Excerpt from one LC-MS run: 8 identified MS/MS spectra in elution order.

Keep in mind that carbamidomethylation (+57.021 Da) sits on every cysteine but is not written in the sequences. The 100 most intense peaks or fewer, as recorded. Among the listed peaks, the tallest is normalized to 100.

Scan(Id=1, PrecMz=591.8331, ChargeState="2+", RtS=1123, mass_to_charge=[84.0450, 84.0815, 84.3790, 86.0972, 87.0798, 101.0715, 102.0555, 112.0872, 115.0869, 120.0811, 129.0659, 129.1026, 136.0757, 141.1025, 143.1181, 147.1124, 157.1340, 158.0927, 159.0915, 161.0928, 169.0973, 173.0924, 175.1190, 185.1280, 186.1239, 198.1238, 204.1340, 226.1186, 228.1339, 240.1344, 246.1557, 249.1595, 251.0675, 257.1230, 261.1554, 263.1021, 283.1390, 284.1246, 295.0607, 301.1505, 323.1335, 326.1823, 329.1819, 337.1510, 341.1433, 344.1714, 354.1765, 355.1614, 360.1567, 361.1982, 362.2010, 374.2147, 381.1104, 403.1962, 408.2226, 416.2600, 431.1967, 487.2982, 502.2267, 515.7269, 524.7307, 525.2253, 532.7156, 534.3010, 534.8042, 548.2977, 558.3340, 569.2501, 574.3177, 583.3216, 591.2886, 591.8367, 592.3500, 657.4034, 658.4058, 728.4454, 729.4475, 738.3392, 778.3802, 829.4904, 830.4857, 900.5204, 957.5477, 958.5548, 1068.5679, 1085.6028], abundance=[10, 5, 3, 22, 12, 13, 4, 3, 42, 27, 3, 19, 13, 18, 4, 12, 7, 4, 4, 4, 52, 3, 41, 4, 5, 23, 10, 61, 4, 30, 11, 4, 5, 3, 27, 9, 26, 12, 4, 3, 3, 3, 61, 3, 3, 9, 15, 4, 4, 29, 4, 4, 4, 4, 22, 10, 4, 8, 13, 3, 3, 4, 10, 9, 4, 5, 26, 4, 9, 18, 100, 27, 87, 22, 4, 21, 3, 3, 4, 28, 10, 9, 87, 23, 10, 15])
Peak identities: imm. Q-NH3 = 84.0450 | imm. L/I = 86.0972 | imm. Q = 101.0715 | imm. R-NH3 = 112.0872 | GA internal = 129.0659 | AL-CO internal = 157.1340 | y1-NH3+ = 158.0927 | AT internal = 173.0924 | y1+ = 175.1190 | AL internal = 185.1280 | a2+ = 198.1238 | b2+ = 226.1186 | y2+ = 246.1557 | QGA internal = 257.1230 | b3+ = 283.1390 | GATA internal = 301.1505 | a4+ = 326.1823 | b4-NH3+ = 337.1510 | b4+ = 354.1765 | y3+ = 374.2147 | y4+ = 487.2982 | y11-H2O++ = 534.3010 | y11-H2O++ isotope = 534.8042 | y5+ = 558.3340 | prec-NH3++ = 583.3216 | prec++ = 591.8367 | y6+ = 657.4034 | y6+ isotope = 658.4058 | y7+ = 728.4454 | y7+ isotope = 729.4475 | y8+ = 829.4904 | y9+ = 900.5204 | y10+ = 957.5477 | y10+ isotope = 958.5548 | y11-NH3+ = 1068.5679 | y11+ = 1085.6028
Best candidate: PQGATAVALQAR (0.90)

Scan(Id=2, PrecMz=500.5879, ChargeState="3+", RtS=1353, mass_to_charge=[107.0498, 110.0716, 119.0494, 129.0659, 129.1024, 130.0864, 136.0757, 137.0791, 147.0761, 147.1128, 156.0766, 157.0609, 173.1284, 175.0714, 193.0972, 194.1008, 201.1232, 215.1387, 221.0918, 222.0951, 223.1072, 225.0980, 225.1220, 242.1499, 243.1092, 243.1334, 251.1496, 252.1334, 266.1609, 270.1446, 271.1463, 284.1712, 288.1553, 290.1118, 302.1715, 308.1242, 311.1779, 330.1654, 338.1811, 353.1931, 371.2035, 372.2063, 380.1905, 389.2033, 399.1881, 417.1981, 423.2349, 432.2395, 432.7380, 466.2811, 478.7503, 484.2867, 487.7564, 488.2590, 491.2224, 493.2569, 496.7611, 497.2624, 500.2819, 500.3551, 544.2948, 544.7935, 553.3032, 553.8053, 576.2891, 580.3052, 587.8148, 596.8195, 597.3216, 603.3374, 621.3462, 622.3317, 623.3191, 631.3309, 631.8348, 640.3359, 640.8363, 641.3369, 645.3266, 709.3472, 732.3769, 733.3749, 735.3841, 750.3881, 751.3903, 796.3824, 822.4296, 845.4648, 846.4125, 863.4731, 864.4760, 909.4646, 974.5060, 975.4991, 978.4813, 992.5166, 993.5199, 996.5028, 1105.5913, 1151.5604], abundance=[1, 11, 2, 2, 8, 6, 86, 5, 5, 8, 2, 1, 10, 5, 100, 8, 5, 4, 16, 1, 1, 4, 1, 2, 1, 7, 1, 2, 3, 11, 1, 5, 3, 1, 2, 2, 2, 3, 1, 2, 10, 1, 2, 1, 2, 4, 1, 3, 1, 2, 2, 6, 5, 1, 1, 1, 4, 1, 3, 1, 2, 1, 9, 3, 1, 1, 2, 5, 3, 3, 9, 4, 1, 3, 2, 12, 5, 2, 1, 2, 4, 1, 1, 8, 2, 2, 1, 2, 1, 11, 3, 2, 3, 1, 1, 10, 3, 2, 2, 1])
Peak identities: imm. H = 110.0716 | y1-H2O+ = 129.1024 | y1-NH3+ = 130.0864 | imm. Y = 136.0757 | imm. Y isotope = 137.0791 | SS-CO internal = 147.0761 | y1+ = 147.1128 | SS-H2O internal = 157.0609 | SL-CO internal = 173.1284 | SS internal = 175.0714 | a2+ = 193.0972 | a2+ isotope = 194.1008 | SL internal = 201.1232 | LE-CO internal = 215.1387 | b2+ = 221.0918 | b2+ isotope = 222.0951 | SH internal = 225.0980 | LE-H2O internal = 225.1220 | LE internal = 243.1334 | HL internal = 251.1496 | y2-H2O+ = 266.1609 | SSL-H2O internal = 270.1446 | SSL-H2O internal isotope = 271.1463 | y2+ = 284.1712 | SSL internal = 288.1553 | b3-H2O+ = 290.1118 | y5-H2O++ = 302.1715 | b3+ = 308.1242 | y5++ = 311.1779 | SLE internal = 330.1654 | HLS internal = 338.1811 | y3-H2O+ = 353.1931 | y3+ = 371.2035 | y3+ isotope = 372.2063 | LEH internal = 380.1905 | SSLE internal = 417.1981 | y7-H2O++ = 423.2349 | y7++ = 432.2395 | y7++ isotope = 432.7380 | y4-H2O+ = 466.2811 | y4+ = 484.2867 | y8-H2O++ = 487.7564 | y8-H2O++ isotope = 488.2590 | y8++ = 496.7611 | y8++ isotope = 497.2624 | y9-H2O++ = 544.2948 | y9-H2O++ isotope = 544.7935 | y9++ = 553.3032 | y9++ isotope = 553.8053 | y10-H2O++ = 587.8148 | y10++ = 596.8195 | y10++ isotope = 597.3216 | y5-H2O+ = 603.3374 | y5+ = 621.3462 | y11-H2O++ = 631.3309 | y11-H2O++ isotope = 631.8348 | y11++ = 640.3359 | y11++ isotope = 640.8363 | y11++ 2nd isotope = 641.3369 | y6-H2O+ = 732.3769 | y6-H2O+ isotope = 733.3749 | y6+ = 750.3881 | y6+ isotope = 751.3903 | y7-H2O+ = 845.4648 | y7+ = 863.4731 | y7+ isotope = 864.4760 | y8-H2O+ = 974.5060 | y8+ = 992.5166 | y8+ isotope = 993.5199 | y9+ = 1105.5913
Best candidate: GYSSLELEHLSHK (0.99)

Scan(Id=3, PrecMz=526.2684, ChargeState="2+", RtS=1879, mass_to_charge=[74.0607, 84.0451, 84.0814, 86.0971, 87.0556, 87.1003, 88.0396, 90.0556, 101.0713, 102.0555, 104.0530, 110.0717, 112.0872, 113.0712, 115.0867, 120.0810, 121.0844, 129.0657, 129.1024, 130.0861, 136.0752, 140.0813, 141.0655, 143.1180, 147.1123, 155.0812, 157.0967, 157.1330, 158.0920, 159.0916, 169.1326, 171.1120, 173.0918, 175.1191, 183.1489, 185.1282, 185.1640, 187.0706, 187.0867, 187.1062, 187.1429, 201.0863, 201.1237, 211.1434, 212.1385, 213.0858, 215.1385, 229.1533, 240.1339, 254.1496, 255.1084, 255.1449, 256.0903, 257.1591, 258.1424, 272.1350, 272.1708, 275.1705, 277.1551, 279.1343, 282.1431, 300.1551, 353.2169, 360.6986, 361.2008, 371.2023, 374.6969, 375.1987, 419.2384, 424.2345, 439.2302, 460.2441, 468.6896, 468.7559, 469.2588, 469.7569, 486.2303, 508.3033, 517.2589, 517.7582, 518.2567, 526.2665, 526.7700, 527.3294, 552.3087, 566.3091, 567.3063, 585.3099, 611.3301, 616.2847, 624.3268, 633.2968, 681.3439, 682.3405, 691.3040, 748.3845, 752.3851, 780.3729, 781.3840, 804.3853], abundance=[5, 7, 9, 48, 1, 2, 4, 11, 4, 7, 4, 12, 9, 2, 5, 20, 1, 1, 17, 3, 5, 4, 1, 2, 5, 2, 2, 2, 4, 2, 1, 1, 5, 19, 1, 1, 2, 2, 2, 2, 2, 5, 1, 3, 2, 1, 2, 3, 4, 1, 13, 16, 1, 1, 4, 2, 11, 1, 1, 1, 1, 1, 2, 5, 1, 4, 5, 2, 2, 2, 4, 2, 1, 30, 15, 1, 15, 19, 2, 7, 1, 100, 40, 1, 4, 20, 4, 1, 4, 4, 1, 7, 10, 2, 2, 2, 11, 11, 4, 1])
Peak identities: a1+ = 88.0396 | imm. R-NH3 = 112.0872 | imm. F = 120.0810 | imm. F isotope = 121.0844 | y1-NH3+ = 158.0920 | y1+ = 175.1191 | b2-NH3+ = 255.1084 | y2-NH3+ = 255.1449 | b2+ = 272.1350 | y2+ = 272.1708 | b3+ = 371.2023 | y3+ = 419.2384 | y7-NH3++ = 460.2441 | y7++ = 468.7559 | y7++ isotope = 469.2588 | y7++ 2nd isotope = 469.7569 | b4+ = 486.2303 | prec-H2O++ = 517.2589 | prec-NH3++ = 517.7582 | prec-NH3++ isotope = 518.2567 | prec++ = 526.2665 | prec++ isotope = 526.7700 | y4+ = 566.3091 | b5+ = 633.2968 | y5+ = 681.3439 | b6+ = 780.3729
Best candidate: DRVDFFPR (0.99)

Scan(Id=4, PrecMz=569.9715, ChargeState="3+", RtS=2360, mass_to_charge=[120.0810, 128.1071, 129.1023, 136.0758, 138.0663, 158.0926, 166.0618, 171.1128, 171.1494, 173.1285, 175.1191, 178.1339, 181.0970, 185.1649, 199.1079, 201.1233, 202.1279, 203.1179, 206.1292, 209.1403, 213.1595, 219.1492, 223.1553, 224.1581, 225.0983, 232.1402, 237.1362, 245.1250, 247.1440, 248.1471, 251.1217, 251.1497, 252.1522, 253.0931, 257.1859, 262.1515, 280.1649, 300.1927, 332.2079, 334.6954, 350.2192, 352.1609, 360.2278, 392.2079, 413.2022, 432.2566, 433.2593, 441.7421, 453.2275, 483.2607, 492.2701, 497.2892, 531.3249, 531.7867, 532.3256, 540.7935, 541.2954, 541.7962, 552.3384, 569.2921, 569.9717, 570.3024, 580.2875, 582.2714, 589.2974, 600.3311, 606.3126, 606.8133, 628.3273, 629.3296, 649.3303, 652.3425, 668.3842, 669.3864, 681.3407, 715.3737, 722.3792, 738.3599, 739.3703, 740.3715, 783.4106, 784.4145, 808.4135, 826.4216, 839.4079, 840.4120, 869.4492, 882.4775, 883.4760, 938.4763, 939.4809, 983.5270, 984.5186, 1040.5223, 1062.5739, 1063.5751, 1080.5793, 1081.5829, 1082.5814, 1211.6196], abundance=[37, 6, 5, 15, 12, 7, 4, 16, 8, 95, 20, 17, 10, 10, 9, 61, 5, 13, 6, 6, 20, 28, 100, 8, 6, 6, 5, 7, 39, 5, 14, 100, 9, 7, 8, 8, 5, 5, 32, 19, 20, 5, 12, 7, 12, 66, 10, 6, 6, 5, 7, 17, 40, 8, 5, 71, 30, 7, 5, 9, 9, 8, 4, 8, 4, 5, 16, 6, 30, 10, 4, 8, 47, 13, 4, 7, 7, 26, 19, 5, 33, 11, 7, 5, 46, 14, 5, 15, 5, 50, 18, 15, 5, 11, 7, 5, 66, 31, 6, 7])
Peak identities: imm. F = 120.0810 | y1-NH3+ = 158.0926 | GI internal = 171.1128 | y1+ = 175.1191 | PT-H2O internal = 181.0970 | LV-CO internal = 185.1649 | PT internal = 199.1079 | HV-CO internal = 209.1403 | LV internal = 213.1595 | VF-CO internal = 219.1492 | a2+ = 223.1553 | a2+ isotope = 224.1581 | DH-CO internal = 225.0983 | HV internal = 237.1362 | y2-NH3+ = 245.1250 | VF internal = 247.1440 | VF internal isotope = 248.1471 | b2+ = 251.1497 | b2+ isotope = 252.1522 | DH internal = 253.0931 | y2+ = 262.1515 | b3-H2O+ = 332.2079 | y6++ = 334.6954 | b3+ = 350.2192 | VDH internal = 352.1609 | LVF internal = 360.2278 | y7++ = 392.2079 | PTVD internal = 413.2022 | y4+ = 432.2566 | y4+ isotope = 433.2593 | y8++ = 441.7421 | y9-H2O++ = 483.2607 | y9++ = 492.2701 | b4+ = 497.2892 | y5+ = 531.3249 | y10-H2O++ = 531.7867 | y5+ isotope = 532.3256 | y10++ = 540.7935 | y10++ isotope = 541.2954 | y10++ 2nd isotope = 541.7962 | prec+++ = 569.9717 | prec+++ isotope = 570.3024 | b10-H2O++ = 580.2875 | b10++ = 589.2974 | a5+ = 600.3311 | y11++ = 606.3126 | y11++ isotope = 606.8133 | b5+ = 628.3273 | b5+ isotope = 629.3296 | PTVDHV internal = 649.3303 | y6+ = 668.3842 | y6+ isotope = 669.3864 | y7+ = 783.4106 | y7+ isotope = 784.4145 | b7-H2O+ = 808.4135 | b7+ = 826.4216 | y8+ = 882.4775 | y8+ isotope = 883.4760 | y9+ = 983.5270 | b9+ = 1040.5223 | y10-H2O+ = 1062.5739 | y10-H2O+ isotope = 1063.5751 | y10+ = 1080.5793 | y10+ isotope = 1081.5829 | y10+ 2nd isotope = 1082.5814 | y11+ = 1211.6196
Best candidate: HLVFMPTVDHVGISR (0.99)
Probably mixed in: TVVTGVEMFR, 2+, precursor 569.80. Ions: b2+ = 201.1233 | b3+ = 300.1927 | y3+ = 453.2275 | y4+ = 582.2714 | y5+ = 681.3407 | y6+ = 738.3599 | y7+ = 839.4079 | y8+ = 938.4763

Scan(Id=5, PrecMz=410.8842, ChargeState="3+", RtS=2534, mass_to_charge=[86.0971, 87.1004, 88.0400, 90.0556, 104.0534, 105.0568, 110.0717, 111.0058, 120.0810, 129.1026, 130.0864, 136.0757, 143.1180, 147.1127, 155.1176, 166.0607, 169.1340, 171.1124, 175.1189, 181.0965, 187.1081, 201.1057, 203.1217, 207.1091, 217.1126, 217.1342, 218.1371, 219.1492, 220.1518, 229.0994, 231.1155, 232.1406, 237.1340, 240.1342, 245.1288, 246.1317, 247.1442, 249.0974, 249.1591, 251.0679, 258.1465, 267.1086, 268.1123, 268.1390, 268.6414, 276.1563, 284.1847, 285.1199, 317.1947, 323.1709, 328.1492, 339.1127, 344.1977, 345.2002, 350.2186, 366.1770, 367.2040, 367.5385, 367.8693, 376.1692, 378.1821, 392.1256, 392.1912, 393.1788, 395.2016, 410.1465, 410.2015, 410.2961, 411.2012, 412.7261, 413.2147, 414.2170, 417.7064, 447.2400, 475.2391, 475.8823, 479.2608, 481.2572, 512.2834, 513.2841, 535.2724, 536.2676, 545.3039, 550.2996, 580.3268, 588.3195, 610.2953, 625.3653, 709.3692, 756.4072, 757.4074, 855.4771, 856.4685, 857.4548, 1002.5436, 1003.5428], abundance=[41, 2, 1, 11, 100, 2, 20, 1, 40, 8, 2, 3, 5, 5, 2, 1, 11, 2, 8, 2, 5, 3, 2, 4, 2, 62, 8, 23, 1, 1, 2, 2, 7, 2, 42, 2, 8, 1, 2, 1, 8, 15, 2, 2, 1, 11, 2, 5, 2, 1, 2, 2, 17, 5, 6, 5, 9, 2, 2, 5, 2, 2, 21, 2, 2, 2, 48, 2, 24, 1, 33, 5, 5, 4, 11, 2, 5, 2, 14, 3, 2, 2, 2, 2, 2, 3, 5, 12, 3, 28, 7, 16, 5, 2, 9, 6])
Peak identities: imm. L/I = 86.0971 | imm. L/I isotope = 87.1004 | imm. M = 104.0534 | imm. M isotope = 105.0568 | imm. H = 110.0717 | imm. F = 120.0810 | y1-H2O+ = 129.1026 | y1-NH3+ = 130.0864 | y1+ = 147.1127 | a2+ = 201.1057 | VM-CO internal = 203.1217 | y3++ = 207.1091 | PF-CO internal = 217.1342 | PF-CO internal isotope = 218.1371 | FV-CO internal = 219.1492 | FV-CO internal isotope = 220.1518 | b2+ = 229.0994 | VM internal = 231.1155 | VH internal = 237.1340 | PF internal = 245.1288 | PF internal isotope = 246.1317 | FV internal = 247.1442 | HE-H2O internal = 249.0974 | y2-H2O+ = 258.1465 | HE internal = 267.1086 | HE internal isotope = 268.1123 | y2+ = 276.1563 | PFV internal = 344.1977 | PFV internal isotope = 345.2002 | LVH internal = 350.2186 | VHE internal = 366.1770 | y9+++ = 367.2040 | y9+++ isotope = 367.5385 | y9+++ 2nd isotope = 367.8693 | b3+ = 376.1692 | FVM internal = 378.1821 | y3-H2O+ = 395.2016 | y3+ = 413.2147 | y3+ isotope = 414.2170 | a4+ = 447.2400 | b4+ = 475.2391 | LVHE internal = 479.2608 | MLVH internal = 481.2572 | y4+ = 512.2834 | y4+ isotope = 513.2841 | y9++ = 550.2996 | PFVML internal = 588.3195 | y5+ = 625.3653 | y6+ = 756.4072 | y6+ isotope = 757.4074 | y7+ = 855.4771 | y8+ = 1002.5436 | y8+ isotope = 1003.5428
Best candidate: MPFVMLVHEK (0.99)

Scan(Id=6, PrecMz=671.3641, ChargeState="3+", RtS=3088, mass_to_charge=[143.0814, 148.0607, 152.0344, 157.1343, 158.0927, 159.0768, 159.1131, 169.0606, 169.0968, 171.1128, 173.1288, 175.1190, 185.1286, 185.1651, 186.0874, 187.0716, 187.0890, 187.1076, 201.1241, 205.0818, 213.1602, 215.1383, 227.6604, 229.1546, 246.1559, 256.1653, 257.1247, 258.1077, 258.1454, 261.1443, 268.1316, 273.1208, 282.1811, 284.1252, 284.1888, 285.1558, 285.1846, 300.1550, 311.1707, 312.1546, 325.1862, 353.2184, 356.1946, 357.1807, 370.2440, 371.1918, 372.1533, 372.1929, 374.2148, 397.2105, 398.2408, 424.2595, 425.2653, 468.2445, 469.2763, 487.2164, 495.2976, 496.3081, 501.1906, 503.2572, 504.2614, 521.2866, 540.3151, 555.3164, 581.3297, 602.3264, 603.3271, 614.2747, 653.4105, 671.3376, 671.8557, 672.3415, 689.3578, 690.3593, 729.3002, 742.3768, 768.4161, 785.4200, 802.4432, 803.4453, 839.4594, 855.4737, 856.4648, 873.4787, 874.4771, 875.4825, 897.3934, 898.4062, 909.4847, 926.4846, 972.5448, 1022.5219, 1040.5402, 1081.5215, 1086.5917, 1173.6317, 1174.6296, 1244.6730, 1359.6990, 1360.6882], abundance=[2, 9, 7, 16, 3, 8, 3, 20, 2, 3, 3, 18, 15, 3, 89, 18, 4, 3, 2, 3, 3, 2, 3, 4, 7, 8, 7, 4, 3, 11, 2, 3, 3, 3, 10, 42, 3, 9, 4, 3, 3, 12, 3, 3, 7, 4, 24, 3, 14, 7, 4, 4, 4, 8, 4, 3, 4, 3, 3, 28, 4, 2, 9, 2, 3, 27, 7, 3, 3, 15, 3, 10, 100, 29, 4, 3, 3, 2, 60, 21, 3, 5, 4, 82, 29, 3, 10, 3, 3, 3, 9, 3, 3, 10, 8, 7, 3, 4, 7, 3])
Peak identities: AA internal = 143.0814 | LA-CO internal = 157.1343 | a2+ = 158.0927 | AS internal = 159.0768 | SV-CO internal = 159.1131 | b2-NH3+ = 169.0606 | SV-H2O internal = 169.0968 | VA internal = 171.1128 | IS-CO internal = 173.1288 | y1+ = 175.1190 | LA internal = 185.1286 | VL-CO internal = 185.1651 | b2+ = 186.0874 | DA internal = 187.0716 | b2+ isotope = 187.0890 | SV internal = 187.1076 | IS internal = 201.1241 | VL internal = 213.1602 | y2+ = 246.1559 | LAA internal = 256.1653 | EQ internal = 258.1077 | b3-NH3+ = 268.1316 | ASN internal = 273.1208 | b3+ = 285.1558 | ALD internal = 300.1550 | a4+ = 370.2440 | AALD internal = 371.1918 | y3+ = 374.2148 | b4+ = 398.2408 | b5+ = 469.2763 | y4+ = 503.2572 | y4+ isotope = 504.2614 | b6+ = 540.3151 | y5+ = 602.3264 | y5+ isotope = 603.3271 | y6+ = 689.3578 | y6+ isotope = 690.3593 | y7-NH3+ = 785.4200 | y7+ = 802.4432 | y7+ isotope = 803.4453 | b9+ = 839.4594 | y8-H2O+ = 855.4737 | y8+ = 873.4787 | y8+ isotope = 874.4771 | y8+ 2nd isotope = 875.4825 | b10+ = 926.4846 | y9+ = 972.5448 | b11-H2O+ = 1022.5219 | b11+ = 1040.5402 | y10+ = 1086.5917 | y11+ = 1173.6317 | y11+ isotope = 1174.6296 | y12+ = 1244.6730 | y13+ = 1359.6990
Best candidate: GQVLAALDASNVAISVEQAR (0.99)

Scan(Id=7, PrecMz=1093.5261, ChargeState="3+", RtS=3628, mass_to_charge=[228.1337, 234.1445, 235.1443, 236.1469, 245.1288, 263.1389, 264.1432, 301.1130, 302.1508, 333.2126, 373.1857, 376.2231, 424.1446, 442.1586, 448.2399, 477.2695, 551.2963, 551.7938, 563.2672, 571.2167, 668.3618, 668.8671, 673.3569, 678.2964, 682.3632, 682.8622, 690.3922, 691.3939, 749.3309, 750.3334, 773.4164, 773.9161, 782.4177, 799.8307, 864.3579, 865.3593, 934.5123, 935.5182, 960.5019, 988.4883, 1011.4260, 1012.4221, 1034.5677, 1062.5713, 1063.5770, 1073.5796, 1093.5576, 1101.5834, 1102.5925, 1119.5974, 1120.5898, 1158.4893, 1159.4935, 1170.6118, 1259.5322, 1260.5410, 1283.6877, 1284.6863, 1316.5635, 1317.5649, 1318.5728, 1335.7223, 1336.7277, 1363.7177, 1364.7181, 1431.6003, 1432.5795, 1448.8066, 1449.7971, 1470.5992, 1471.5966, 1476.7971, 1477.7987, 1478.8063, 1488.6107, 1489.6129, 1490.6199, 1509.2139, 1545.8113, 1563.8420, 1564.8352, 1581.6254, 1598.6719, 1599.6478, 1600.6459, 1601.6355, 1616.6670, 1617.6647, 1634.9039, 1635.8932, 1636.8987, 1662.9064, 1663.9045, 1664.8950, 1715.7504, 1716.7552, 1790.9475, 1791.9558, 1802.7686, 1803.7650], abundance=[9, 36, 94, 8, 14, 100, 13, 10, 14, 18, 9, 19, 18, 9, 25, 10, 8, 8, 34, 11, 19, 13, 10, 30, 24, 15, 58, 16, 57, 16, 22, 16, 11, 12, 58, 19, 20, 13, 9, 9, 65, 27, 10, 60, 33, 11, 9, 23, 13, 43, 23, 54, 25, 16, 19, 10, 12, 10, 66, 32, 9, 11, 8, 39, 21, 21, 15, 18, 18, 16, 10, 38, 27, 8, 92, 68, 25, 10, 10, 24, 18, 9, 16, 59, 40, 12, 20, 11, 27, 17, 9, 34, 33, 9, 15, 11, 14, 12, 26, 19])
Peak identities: VQ internal = 228.1337 | y2+ = 234.1445 | a2+ = 235.1443 | a2+ isotope = 236.1469 | b2-H2O+ = 245.1288 | b2+ = 263.1389 | b2+ isotope = 264.1432 | QGD internal = 301.1130 | GPF internal = 302.1508 | y3+ = 333.2126 | PFQ internal = 373.1857 | b3+ = 376.2231 | y4+ = 448.2399 | b4+ = 477.2695 | b10-H2O++ = 551.2963 | b10-H2O++ isotope = 551.7938 | y5+ = 563.2672 | y6+ = 678.2964 | b12++ = 682.3632 | b12++ isotope = 682.8622 | b6+ = 690.3922 | b6+ isotope = 691.3939 | y7+ = 749.3309 | y7+ isotope = 750.3334 | b14-H2O++ = 773.4164 | b14-H2O++ isotope = 773.9161 | b14++ = 782.4177 | y15-H2O++ = 799.8307 | y8+ = 864.3579 | y8+ isotope = 865.3593 | b8+ = 934.5123 | b8+ isotope = 935.5182 | y9+ = 1011.4260 | y9+ isotope = 1012.4221 | b9+ = 1062.5713 | b9+ isotope = 1063.5770 | b10-H2O+ = 1101.5834 | b10-H2O+ isotope = 1102.5925 | b10+ = 1119.5974 | y10+ = 1158.4893 | y10+ isotope = 1159.4935 | y11+ = 1259.5322 | y11+ isotope = 1260.5410 | y12+ = 1316.5635 | y12+ isotope = 1317.5649 | y12+ 2nd isotope = 1318.5728 | a12+ = 1335.7223 | a12+ isotope = 1336.7277 | b12+ = 1363.7177 | b12+ isotope = 1364.7181 | y13+ = 1431.6003 | a13+ = 1448.8066 | y14-H2O+ = 1470.5992 | y14-H2O+ isotope = 1471.5966 | b13+ = 1476.7971 | b13+ isotope = 1477.7987 | b13+ 2nd isotope = 1478.8063 | y14+ = 1488.6107 | y14+ isotope = 1489.6129 | y14+ 2nd isotope = 1490.6199 | b14-H2O+ = 1545.8113 | b14+ = 1563.8420 | b14+ isotope = 1564.8352 | y15-H2O+ = 1598.6719 | y15-NH3+ = 1599.6478 | y15-NH3+ isotope = 1600.6459 | y15-NH3+ 2nd isotope = 1601.6355 | y15+ = 1616.6670 | y15+ isotope = 1617.6647 | a15+ = 1634.9039 | b15+ = 1662.9064 | b15+ isotope = 1663.9045 | b15+ 2nd isotope = 1664.8950 | y16+ = 1715.7504 | y16+ isotope = 1716.7552 | b16+ = 1790.9475 | b16+ isotope = 1791.9558 | y17+ = 1802.7686 | y17+ isotope = 1803.7650
Best candidate: VYLTGRPFQGPFLSVQGDGTFFDADDDVSK (0.99)

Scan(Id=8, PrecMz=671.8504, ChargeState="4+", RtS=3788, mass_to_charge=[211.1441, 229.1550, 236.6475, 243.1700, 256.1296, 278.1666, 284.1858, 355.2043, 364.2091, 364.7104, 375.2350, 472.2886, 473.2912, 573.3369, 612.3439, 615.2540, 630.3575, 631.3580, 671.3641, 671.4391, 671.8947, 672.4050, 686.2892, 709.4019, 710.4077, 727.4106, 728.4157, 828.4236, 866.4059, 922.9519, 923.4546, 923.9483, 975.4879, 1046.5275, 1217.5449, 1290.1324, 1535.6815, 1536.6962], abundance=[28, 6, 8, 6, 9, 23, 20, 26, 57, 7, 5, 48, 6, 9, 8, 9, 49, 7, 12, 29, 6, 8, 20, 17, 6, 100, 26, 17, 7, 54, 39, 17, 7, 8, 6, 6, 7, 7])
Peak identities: b2+ = 211.1441 | y4++ = 236.6475 | PGT internal = 256.1296 | y5-H2O++ = 278.1666 | y7-H2O++ = 355.2043 | y7++ = 364.2091 | y7++ isotope = 364.7104 | y3+ = 375.2350 | y4+ = 472.2886 | y4+ isotope = 473.2912 | y5+ = 573.3369 | y6-H2O+ = 612.3439 | y6+ = 630.3575 | y6+ isotope = 631.3580 | y7-H2O+ = 709.4019 | y7-H2O+ isotope = 710.4077 | y7+ = 727.4106 | y7+ isotope = 728.4157 | b9+ = 828.4236 | b19++ = 922.9519 | b19++ isotope = 923.4546 | b19++ 2nd isotope = 923.9483 | b10+ = 975.4879 | b11+ = 1046.5275
Best candidate: LPVGGGFEAFAIAGHGFTDIPGTPSIR (0.90)

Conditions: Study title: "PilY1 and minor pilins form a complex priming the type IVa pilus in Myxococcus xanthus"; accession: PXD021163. The sample was taken from Myxococcus xanthus DK 1622. Sample conditions: strain: DK1622 derivative. The enzyme used for digestion was trypsin. The spectra were recorded on Q Exactive.